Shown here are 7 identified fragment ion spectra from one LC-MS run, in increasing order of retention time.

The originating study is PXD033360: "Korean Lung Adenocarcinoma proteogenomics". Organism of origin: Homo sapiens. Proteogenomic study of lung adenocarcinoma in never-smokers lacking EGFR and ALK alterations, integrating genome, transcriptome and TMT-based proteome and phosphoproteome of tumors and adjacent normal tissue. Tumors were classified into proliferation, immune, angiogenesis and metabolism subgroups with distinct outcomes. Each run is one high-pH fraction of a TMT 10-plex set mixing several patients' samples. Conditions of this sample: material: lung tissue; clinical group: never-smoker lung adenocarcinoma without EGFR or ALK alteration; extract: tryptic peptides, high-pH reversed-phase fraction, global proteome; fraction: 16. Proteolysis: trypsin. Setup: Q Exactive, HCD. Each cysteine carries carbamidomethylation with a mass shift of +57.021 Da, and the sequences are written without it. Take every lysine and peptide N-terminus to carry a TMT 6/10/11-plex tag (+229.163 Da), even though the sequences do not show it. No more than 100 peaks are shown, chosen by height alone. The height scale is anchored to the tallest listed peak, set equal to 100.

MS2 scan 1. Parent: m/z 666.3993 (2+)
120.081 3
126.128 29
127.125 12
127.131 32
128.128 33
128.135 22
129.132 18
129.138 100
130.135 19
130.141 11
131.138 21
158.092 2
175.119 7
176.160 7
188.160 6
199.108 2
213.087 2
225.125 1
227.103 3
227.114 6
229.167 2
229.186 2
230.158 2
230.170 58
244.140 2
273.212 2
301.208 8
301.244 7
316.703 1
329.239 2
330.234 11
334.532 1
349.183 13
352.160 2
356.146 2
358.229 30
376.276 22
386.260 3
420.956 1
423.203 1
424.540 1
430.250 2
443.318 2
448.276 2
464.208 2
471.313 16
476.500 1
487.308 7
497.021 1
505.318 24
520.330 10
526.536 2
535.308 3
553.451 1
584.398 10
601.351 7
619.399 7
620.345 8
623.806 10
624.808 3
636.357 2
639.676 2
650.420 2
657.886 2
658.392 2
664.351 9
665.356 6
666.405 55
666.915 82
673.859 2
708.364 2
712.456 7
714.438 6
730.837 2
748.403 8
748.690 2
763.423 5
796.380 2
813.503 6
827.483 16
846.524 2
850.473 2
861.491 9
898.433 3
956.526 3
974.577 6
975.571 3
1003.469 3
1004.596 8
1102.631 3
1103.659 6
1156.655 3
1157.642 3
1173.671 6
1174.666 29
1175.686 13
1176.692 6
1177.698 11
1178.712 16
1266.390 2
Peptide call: QLLQDEK (confidence 0.99)
Chemical formula: C53[13C]8H104N12[15N]2O18; Bonds covered: 6 of 6
Peaks accounted for: 129.138 (reporter ion) | 230.170 (whole tag) | 666.405 (precursor++) | 128.128 (reporter ion) | 127.131 (reporter ion) | 358.229 (b(1)+) | 126.128 (reporter ion) | 505.318 (y(2)+) | 128.135 (reporter ion) | 376.276 (y(1)+) | 131.138 (reporter ion) | 130.135 (reporter ion) | 129.132 (reporter ion) | 471.313 (b(2)+) | 827.483 (b(5)+) | 127.125 (reporter ion) | 130.141 (reporter ion) | 330.234 (a(1)+) | 584.398 (b(3)+) | 861.491 (y(5)+) | 748.403 (y(4)+) | 620.345 (y(3)+) | 487.308 (y(2)-H2O+) | 712.456 (b(4)+) | 974.577 (y(6)+) | 975.571 (y(6)+ isotope) | 956.526 (b(6)+) | 658.392 (precursor-NH3++ isotope) | 657.886 (precursor-NH3++) | 443.318 (a(2)+)
Likely co-fragmented peptide: VGTGGIVGSK/2 at m/z 666.91, with 386.260 (b(2)+) | 520.330 (y(3)+) | 601.351 (b(5)+) | 619.399 (y(4)+) | 714.438 (b(6)+) | 813.503 (b(7)+) | 846.524 (y(7)+) | 1004.596 (y(9)+)

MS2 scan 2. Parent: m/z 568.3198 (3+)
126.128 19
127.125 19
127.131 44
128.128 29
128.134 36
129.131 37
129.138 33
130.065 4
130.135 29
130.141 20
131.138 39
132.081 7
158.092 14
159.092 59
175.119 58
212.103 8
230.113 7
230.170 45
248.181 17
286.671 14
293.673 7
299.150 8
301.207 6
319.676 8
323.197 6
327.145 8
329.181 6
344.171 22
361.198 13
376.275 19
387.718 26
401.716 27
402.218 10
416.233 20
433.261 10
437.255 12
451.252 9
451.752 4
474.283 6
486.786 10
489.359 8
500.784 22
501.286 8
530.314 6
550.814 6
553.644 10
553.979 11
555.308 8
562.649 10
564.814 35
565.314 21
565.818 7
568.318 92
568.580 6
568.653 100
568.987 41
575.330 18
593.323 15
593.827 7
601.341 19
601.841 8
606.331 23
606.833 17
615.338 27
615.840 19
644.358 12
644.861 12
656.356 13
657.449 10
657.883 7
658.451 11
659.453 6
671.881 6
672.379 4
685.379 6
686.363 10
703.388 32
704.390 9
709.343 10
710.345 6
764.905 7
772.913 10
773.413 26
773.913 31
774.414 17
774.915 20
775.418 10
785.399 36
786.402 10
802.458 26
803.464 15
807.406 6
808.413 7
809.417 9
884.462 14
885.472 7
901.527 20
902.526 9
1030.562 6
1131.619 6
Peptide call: ADRTEVVQTLWR (confidence 0.99)
Chemical formula: C72[13C]4H124N21[15N]O22; Bonds covered: 11 of 11
Peaks accounted for: 568.653 (precursor+++ isotope) | 568.318 (precursor+++) | 159.092 (immonium W) | 175.119 (y(1)+) | 230.170 (whole tag) | 127.131 (reporter ion) | 568.987 (precursor+++ 2nd isotope) | 131.138 (reporter ion) | 129.131 (reporter ion) | 785.399 (b(5)-NH3+) | 128.134 (reporter ion) | 564.814 (b(8)++) | 129.138 (reporter ion) | 703.388 (y(5)+) | 130.135 (reporter ion) | 128.128 (reporter ion) | 615.338 (b(9)++) | 401.716 (b(5)++) | 802.458 (y(6)+) | 606.331 (b(9)-H2O++) | 344.171 (y(2)-NH3+) | 500.784 (b(7)++) | 565.314 (b(8)++ isotope) | 130.141 (reporter ion) | 416.233 (b(2)+) | 901.527 (y(7)+) | 126.128 (reporter ion) | 127.125 (reporter ion) | 615.840 (b(9)++ isotope) | 575.330 (y(4)+) | 606.833 (b(9)-H2O++ isotope) | 803.464 (y(6)+ isotope) | 286.671 (b(3)++) | 158.092 (y(1)-NH3+) | 884.462 (b(6)-NH3+) | 656.356 (b(4)-NH3+) | 361.198 (y(2)+) | 644.861 (y(10)++ isotope) | 644.358 (y(10)++) | 686.363 (y(5)-NH3+) | 562.649 (precursor-NH3+++) | 786.402 (b(5)-NH3+ isotope) | 402.218 (b(5)++ isotope) | 902.526 (y(7)+ isotope) | 704.390 (y(5)+ isotope) | 451.252 (b(6)++) | 501.286 (b(7)++ isotope) | 212.103 (internal QT-H2O) | 555.308 (b(3)-NH3+) | 230.113 (internal QT) | 885.472 (b(6)-NH3+ isotope) | 565.818 (b(8)++ 2nd isotope) | 301.207 (b(1)+) | 1030.562 (y(8)+) | 1131.619 (y(9)+) | 329.181 (internal VQT) | 474.283 (y(3)+) | 685.379 (y(5)-H2O+) | 671.881 (b(10)++) | 672.379 (b(10)++ isotope) | 451.752 (b(6)++ isotope)

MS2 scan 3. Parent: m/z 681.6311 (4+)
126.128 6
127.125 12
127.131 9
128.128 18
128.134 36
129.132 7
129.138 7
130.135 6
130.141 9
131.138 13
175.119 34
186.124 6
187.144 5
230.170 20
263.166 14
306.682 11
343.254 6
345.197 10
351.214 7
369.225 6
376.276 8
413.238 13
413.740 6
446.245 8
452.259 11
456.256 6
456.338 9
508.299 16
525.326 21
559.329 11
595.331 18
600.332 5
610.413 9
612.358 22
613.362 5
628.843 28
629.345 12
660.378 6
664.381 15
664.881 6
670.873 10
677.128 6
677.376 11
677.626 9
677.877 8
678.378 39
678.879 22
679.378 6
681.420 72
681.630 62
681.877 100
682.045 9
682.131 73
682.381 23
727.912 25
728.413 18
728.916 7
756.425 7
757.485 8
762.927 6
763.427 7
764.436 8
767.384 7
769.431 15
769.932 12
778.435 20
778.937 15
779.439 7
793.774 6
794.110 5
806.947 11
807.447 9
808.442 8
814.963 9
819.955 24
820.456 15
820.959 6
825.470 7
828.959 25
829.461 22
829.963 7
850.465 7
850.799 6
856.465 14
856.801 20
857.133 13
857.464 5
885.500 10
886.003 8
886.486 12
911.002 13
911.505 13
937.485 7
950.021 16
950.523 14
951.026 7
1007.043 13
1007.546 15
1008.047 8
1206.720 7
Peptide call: DTLTSRPAQGVVTTLENVSPPRR (confidence 0.99)
Chemical formula: C113[13C]4H200N35[15N]O38; Bonds covered: 17 of 22
Peaks accounted for: 681.877 (precursor++++ isotope) | 682.131 (precursor++++ 2nd isotope) | 681.630 (precursor++++) | 678.378 (b(11)++) | 128.134 (reporter ion) | 175.119 (y(1)+) | 628.843 (b(10)++) | 727.912 (b(12)++) | 828.959 (b(14)++) | 819.955 (b(14)-H2O++) | 682.381 (precursor++++ 3rd isotope) | 678.879 (b(11)++ isotope) | 829.461 (b(14)++ isotope) | 612.358 (y(5)+) | 525.326 (y(4)+) | 230.170 (whole tag) | 778.435 (b(13)++) | 128.128 (reporter ion) | 728.413 (b(12)++ isotope) | 595.331 (y(5)-NH3+) | 950.021 (b(16)++) | 508.299 (y(4)-NH3+) | 1007.546 (b(17)++ isotope) | 778.937 (b(13)++ isotope) | 769.431 (b(13)-H2O++) | 820.456 (b(14)-H2O++ isotope) | 263.166 (y(4)++) | 950.523 (b(16)++ isotope) | 413.238 (y(7)++) | 911.505 (y(17)++ isotope) | 131.138 (reporter ion) | 1007.043 (b(17)++) | 911.002 (y(17)++) | 127.125 (reporter ion) | 629.345 (b(10)++ isotope) | 769.932 (b(13)-H2O++ isotope) | 886.486 (b(6)-NH3+) | 452.259 (b(6)++) | 306.682 (y(5)++) | 559.329 (b(3)+) | 677.376 (precursor-NH3++++) | 885.500 (b(15)++) | 345.197 (b(1)+) | 677.626 (precursor-NH3++++ isotope) | 130.141 (reporter ion) | 127.131 (reporter ion) | 1008.047 (b(17)++ 2nd isotope) | 446.245 (b(2)+) | 677.877 (precursor-NH3++++ 2nd isotope) | 886.003 (b(15)++ isotope) | 763.427 (y(14)++ isotope) | 850.465 (b(22)+++) | 829.963 (b(14)++ 2nd isotope) | 129.132 (reporter ion) | 351.214 (internal PPR) | 951.026 (b(16)++ 2nd isotope) | 825.470 (y(7)+) | 728.916 (b(12)++ 2nd isotope) | 779.439 (b(13)++ 2nd isotope) | 129.138 (reporter ion) | 937.485 (y(8)-NH3+) | 660.378 (b(4)+) | 677.128 (precursor-H2O++++) | 126.128 (reporter ion) | 679.378 (b(11)++ 2nd isotope) | 820.959 (b(14)-H2O++ 2nd isotope) | 413.740 (y(7)++ isotope) | 850.799 (b(22)+++ isotope) | 762.927 (y(14)++) | 130.135 (reporter ion) | 793.774 (y(22)+++) | 794.110 (y(22)+++ isotope) | 600.332 (b(9)++) | 613.362 (y(5)+ isotope)

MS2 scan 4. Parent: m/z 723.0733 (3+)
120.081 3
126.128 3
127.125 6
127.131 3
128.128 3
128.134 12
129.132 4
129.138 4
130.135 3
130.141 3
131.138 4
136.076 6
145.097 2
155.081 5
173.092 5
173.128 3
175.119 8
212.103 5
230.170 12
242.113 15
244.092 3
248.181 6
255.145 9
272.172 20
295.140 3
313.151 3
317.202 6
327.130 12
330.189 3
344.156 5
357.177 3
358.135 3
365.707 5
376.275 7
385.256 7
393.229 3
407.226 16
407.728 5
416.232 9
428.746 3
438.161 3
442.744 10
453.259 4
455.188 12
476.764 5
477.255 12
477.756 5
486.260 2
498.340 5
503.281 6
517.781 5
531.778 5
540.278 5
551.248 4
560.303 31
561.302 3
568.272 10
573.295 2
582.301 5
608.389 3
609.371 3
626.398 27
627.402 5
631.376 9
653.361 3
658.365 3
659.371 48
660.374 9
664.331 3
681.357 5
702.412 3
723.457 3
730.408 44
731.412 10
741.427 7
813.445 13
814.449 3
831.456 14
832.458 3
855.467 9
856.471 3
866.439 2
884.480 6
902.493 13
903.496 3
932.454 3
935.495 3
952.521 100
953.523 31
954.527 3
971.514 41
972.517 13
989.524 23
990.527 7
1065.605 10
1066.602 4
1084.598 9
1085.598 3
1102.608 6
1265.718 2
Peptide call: SWGVATASLIPNDQLLPR (confidence 0.99)
Chemical formula: C95[13C]4H160N25[15N]O28; Bonds covered: 17 of 17
Peaks accounted for: 952.521 (y(8)+) | 659.371 (b(4)+) | 730.408 (b(5)+) | 971.514 (b(8)-H2O+) | 953.523 (y(8)+ isotope) | 560.303 (b(3)+) | 626.398 (y(5)+) | 989.524 (b(8)+) | 272.172 (y(2)+) | 831.456 (b(6)+) | 902.493 (b(7)+) | 972.517 (b(8)-H2O+ isotope) | 813.445 (b(6)-H2O+) | 128.134 (reporter ion) | 455.188 (internal PNDQ) | 327.130 (internal PND) | 230.170 (whole tag) | 568.272 (internal PNDQL) | 1065.605 (y(9)+) | 731.412 (b(5)+ isotope) | 631.376 (a(4)+) | 1084.598 (b(9)-H2O+) | 255.145 (y(2)-NH3+) | 660.374 (b(4)+ isotope) | 855.467 (y(7)+) | 175.119 (y(1)+) | 990.527 (b(8)+ isotope) | 385.256 (y(3)+) | 741.427 (y(6)+) | 503.281 (b(2)+) | 1102.608 (b(9)+) | 127.125 (reporter ion) | 317.202 (b(1)+) | 884.480 (b(7)-H2O+) | 627.402 (y(5)+ isotope) | 681.357 (internal PNDQLL) | 498.340 (y(4)+) | 476.764 (y(8)++) | 212.103 (internal PN) | 173.092 (internal AT) | 155.081 (internal AT-H2O) | 129.138 (reporter ion) | 131.138 (reporter ion) | 1066.602 (y(9)+ isotope) | 129.132 (reporter ion) | 127.131 (reporter ion) | 935.495 (y(8)-NH3+) | 1085.598 (b(9)-H2O+ isotope) | 856.471 (y(7)+ isotope) | 358.135 (internal NDQ) | 609.371 (y(5)-NH3+) | 357.177 (internal DQL) | 561.302 (b(3)+ isotope) | 832.458 (b(6)+ isotope) | 903.496 (b(7)+ isotope) | 244.092 (internal DQ) | 130.135 (reporter ion) | 128.128 (reporter ion) | 814.449 (b(6)-H2O+ isotope) | 126.128 (reporter ion) | 130.141 (reporter ion) | 702.412 (a(5)+) | 954.527 (y(8)+ 2nd isotope) | 145.097 (internal AT-CO) | 1265.718 (y(11)+)

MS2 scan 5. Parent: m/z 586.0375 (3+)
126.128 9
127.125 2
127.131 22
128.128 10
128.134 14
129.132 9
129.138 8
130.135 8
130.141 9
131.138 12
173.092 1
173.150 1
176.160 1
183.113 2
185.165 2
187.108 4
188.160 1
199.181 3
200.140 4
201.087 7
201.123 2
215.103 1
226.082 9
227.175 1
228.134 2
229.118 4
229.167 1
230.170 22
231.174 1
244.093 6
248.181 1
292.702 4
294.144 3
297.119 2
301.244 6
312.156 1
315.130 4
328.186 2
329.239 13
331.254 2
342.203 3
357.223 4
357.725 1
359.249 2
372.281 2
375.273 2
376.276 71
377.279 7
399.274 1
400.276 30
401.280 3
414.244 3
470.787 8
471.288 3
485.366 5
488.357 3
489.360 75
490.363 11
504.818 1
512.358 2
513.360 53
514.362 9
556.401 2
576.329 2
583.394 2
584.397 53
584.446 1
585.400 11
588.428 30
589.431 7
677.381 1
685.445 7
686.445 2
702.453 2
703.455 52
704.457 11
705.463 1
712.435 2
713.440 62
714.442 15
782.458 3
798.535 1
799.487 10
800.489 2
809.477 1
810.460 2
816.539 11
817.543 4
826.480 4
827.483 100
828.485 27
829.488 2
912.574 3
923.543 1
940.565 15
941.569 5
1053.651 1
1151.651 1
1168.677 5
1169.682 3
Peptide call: VAIAENLLDVIK (confidence 0.99)
Chemical formula: C75[13C]8H144N16[15N]2O22; Bonds covered: 11 of 11
Peaks accounted for: 827.483 (b(6)+) | 489.360 (y(2)+) | 376.276 (y(1)+) | 713.440 (b(5)+) | 513.360 (b(3)+) | 584.397 (b(4)+) | 703.455 (y(4)+) | 400.276 (b(2)+) | 588.428 (y(3)+) | 828.485 (b(6)+ isotope) | 127.131 (reporter ion) | 230.170 (whole tag) | 714.442 (b(5)+ isotope) | 940.565 (b(7)+) | 128.134 (reporter ion) | 329.239 (b(1)+) | 131.138 (reporter ion) | 704.457 (y(4)+ isotope) | 816.539 (y(5)+) | 585.400 (b(4)+ isotope) | 490.363 (y(2)+ isotope) | 799.487 (a(6)+) | 128.128 (reporter ion) | 126.128 (reporter ion) | 130.141 (reporter ion) | 226.082 (internal EN-H2O) | 129.132 (reporter ion) | 514.362 (b(3)+ isotope) | 129.138 (reporter ion) | 130.135 (reporter ion) | 685.445 (y(4)-H2O+) | 201.087 (internal AE) | 589.431 (y(3)+ isotope) | 377.279 (y(1)+ isotope) | 244.093 (internal EN) | 301.244 (a(1)+) | 1168.677 (b(9)+) | 941.569 (b(7)+ isotope) | 485.366 (a(3)+) | 187.108 (internal DV-CO) | 817.543 (y(5)+ isotope) | 200.140 (internal NL-CO) | 315.130 (internal AEN) | 229.118 (internal LD) | 401.280 (b(2)+ isotope) | 912.574 (a(7)+) | 1169.682 (b(9)+ isotope) | 342.203 (internal LLD) | 199.181 (internal LL-CO) | 556.401 (a(4)+) | 359.249 (y(1)-NH3+) | 800.489 (a(6)+ isotope) | 201.123 (internal LD-CO) | 686.445 (y(4)-H2O+ isotope) | 228.134 (internal NL) | 372.281 (a(2)+) | 810.460 (b(6)-NH3+) | 328.186 (internal LDV) | 297.119 (internal AEN-H2O) | 127.125 (reporter ion) | 829.488 (b(6)+ 2nd isotope) | 173.092 (internal AE-CO) | 227.175 (internal LL) | 923.543 (b(7)-NH3+) | 231.174 (whole tag isotope) | 215.103 (internal DV) | 1151.651 (b(9)-NH3+) | 809.477 (b(6)-H2O+) | 1053.651 (b(8)+) | 705.463 (y(4)+ 2nd isotope) | 798.535 (y(5)-H2O+)

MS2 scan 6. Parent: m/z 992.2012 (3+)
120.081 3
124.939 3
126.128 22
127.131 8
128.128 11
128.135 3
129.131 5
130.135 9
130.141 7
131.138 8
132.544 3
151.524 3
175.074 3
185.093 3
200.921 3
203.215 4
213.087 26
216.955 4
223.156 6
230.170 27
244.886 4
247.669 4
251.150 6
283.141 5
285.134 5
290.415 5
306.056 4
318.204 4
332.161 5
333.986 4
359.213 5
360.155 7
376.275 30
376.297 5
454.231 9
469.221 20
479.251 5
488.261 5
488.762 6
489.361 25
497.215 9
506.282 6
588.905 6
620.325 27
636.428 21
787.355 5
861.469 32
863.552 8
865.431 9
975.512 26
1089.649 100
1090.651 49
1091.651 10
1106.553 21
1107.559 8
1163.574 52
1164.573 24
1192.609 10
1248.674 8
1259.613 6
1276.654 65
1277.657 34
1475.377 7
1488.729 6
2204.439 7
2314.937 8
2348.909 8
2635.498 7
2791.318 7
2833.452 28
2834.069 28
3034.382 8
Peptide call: EFNLQNMGLPDFHIPENLFLK (confidence 0.99)
Chemical formula: C133[13C]8H214N30[15N]2O36S; Bonds covered: 14 of 20
Peaks accounted for: 1089.649 (y(7)+) | 1276.654 (b(9)+) | 1163.574 (b(8)+) | 1090.651 (y(7)+ isotope) | 1277.657 (b(9)+ isotope) | 861.469 (b(5)+) | 376.275 (y(1)+) | 230.170 (whole tag) | 620.325 (b(3)+) | 213.087 (internal PD) | 975.512 (b(6)+) | 489.361 (y(2)+) | 1164.573 (b(8)+ isotope) | 126.128 (reporter ion) | 636.428 (y(3)+) | 1106.553 (b(7)+) | 128.128 (reporter ion) | 1091.651 (y(7)+ 2nd isotope) | 130.135 (reporter ion) | 497.215 (internal PDFH) | 454.231 (internal IPEN) | 131.138 (reporter ion) | 863.552 (y(5)+) | 127.131 (reporter ion) | 1107.559 (b(7)+ isotope) | 130.141 (reporter ion) | 360.155 (internal PDF) | 1488.729 (b(11)+) | 223.156 (internal HI-CO) | 251.150 (internal HI) | 506.282 (b(2)+) | 129.131 (reporter ion) | 359.213 (b(1)+) | 285.134 (internal FH) | 128.135 (reporter ion) | 185.093 (internal PD-CO) | 120.081 (immonium F)

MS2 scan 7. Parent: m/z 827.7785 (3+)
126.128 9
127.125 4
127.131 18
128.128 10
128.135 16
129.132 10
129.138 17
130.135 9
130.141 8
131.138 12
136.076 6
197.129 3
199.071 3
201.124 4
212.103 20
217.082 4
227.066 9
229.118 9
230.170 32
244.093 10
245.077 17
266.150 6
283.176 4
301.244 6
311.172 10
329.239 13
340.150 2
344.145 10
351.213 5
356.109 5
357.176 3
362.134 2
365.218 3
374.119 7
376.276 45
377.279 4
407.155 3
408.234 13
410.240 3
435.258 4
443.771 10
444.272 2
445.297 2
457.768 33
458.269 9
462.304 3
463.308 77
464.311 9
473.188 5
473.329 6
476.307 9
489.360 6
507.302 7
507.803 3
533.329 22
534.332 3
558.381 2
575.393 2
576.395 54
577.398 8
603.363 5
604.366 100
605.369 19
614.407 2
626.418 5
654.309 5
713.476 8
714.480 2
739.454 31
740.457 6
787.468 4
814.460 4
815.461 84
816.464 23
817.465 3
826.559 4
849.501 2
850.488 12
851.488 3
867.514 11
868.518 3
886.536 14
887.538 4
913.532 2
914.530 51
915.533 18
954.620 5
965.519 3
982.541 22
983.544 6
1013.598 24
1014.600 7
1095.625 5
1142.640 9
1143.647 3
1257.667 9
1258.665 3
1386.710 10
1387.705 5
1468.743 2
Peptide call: VFGAPNVVEDEIDQYLSK (confidence 0.99)
Chemical formula: C107[13C]8H179N23[15N]2O35; Bonds covered: 16 of 17
Peaks accounted for: 604.366 (b(4)+) | 815.461 (b(6)+) | 463.308 (y(2)+) | 576.395 (y(3)+) | 914.530 (b(7)+) | 376.276 (y(1)+) | 230.170 (whole tag) | 739.454 (y(4)+) | 1013.598 (b(8)+) | 816.464 (b(6)+ isotope) | 982.541 (y(6)+) | 533.329 (b(3)+) | 212.103 (internal PN) | 605.369 (b(4)+ isotope) | 915.533 (b(7)+ isotope) | 127.131 (reporter ion) | 245.077 (internal ED) | 129.138 (reporter ion) | 128.135 (reporter ion) | 886.536 (a(7)+) | 329.239 (b(1)+) | 131.138 (reporter ion) | 850.488 (y(5)-NH3+) | 867.514 (y(5)+) | 244.093 (internal DQ) | 1386.710 (b(11)+) | 344.145 (internal VED) | 129.132 (reporter ion) | 128.128 (reporter ion) | 311.172 (internal PNV) | 130.135 (reporter ion) | 1142.640 (b(9)+) | 476.307 (b(2)+) | 229.118 (internal VE) | 126.128 (reporter ion) | 1257.667 (b(10)+) | 464.311 (y(2)+ isotope) | 227.066 (internal ED-H2O) | 577.398 (y(3)+ isotope) | 130.141 (reporter ion) | 374.119 (internal EDE) | 1014.600 (b(8)+ isotope) | 983.544 (y(6)+ isotope) | 740.457 (y(4)+ isotope) | 136.076 (immonium Y) | 301.244 (a(1)+) | 356.109 (internal EDE-H2O) | 1095.625 (y(7)+) | 473.188 (internal VEDE) | 654.309 (internal PNVVED) | 1387.705 (b(11)+ isotope) | 787.468 (a(6)+) | 127.125 (reporter ion) | 377.279 (y(1)+ isotope) | 201.124 (internal LS) | 887.538 (a(7)+ isotope) | 217.082 (internal ED-CO) | 357.176 (internal IDQ) | 407.155 (internal DQY) | 1143.647 (b(9)+ isotope) | 1258.665 (b(10)+ isotope) | 534.332 (b(3)+ isotope) | 851.488 (y(5)-NH3+ isotope) | 410.240 (internal PNVV) | 868.518 (y(5)+ isotope) | 817.465 (b(6)+ 2nd isotope) | 965.519 (y(6)-NH3+) | 849.501 (y(5)-H2O+) | 558.381 (y(3)-H2O+) | 445.297 (y(2)-H2O+) | 1468.743 (y(10)+)